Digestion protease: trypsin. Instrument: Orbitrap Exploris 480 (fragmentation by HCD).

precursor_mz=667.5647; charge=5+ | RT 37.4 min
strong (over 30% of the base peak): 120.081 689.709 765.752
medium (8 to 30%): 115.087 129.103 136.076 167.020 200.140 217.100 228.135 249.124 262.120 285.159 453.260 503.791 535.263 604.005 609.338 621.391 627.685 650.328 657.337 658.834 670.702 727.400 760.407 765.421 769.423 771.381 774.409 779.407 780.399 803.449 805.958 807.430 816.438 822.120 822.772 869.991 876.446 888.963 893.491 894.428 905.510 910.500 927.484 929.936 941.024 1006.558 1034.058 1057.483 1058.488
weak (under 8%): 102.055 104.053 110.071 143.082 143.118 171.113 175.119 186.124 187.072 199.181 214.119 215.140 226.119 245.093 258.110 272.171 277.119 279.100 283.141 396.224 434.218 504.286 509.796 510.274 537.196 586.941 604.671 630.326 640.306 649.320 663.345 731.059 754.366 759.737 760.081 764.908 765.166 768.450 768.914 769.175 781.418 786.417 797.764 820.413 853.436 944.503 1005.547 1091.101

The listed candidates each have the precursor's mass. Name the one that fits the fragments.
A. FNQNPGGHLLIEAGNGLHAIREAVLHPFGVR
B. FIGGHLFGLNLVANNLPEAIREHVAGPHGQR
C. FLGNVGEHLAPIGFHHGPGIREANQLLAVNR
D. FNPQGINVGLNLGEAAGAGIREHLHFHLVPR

D, which is FNPQGINVGLNLGEAAGAGIREHLHFHLVPR. b and y ions that find a matching peak: 3 for A, 3 for B, 2 for C and 24 for D.

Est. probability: 99%
Ion assignments: {"102.055": "imm. E", "110.071": "imm. H", "115.087": "int(AA-28)", "120.081": "imm. F", "143.082": "int(AA)", "143.118": "int(GI-28)", "171.113": "int(GI)", "175.119": "y1", "186.124": "y3^2", "187.072": "int(GE)", "200.140": "int(IN-28)", "214.119": "int(NV)", "226.119": "int(PQ)", "228.135": "int(IN)", "245.093": "b2-17", "258.110": "int(GEA)", "262.120": "b2", "272.171": "y2", "283.141": "int(PQG)", "285.159": "int(GIN)", "396.224": "int(PQGI)", "453.260": "y7^2", "509.796": "y8^2", "604.005": "y16^3", "609.338": "int(PQGINV)", "621.391": "y5", "627.685": "y17^3", "640.306": "b6-17", "657.337": "b6", "670.702": "y18^3", "689.709": "y19^3", "727.400": "y20^3", "765.421": "y21^3", "765.752": "y21^3 13C", "768.450": "y6", "771.381": "b7", "805.958": "y13^2", "822.120": "y23^3", "869.991": "y15^2", "905.510": "y7", "927.484": "b9", "941.024": "y17^2", "1005.547": "y18^2", "1034.058": "y19^2"}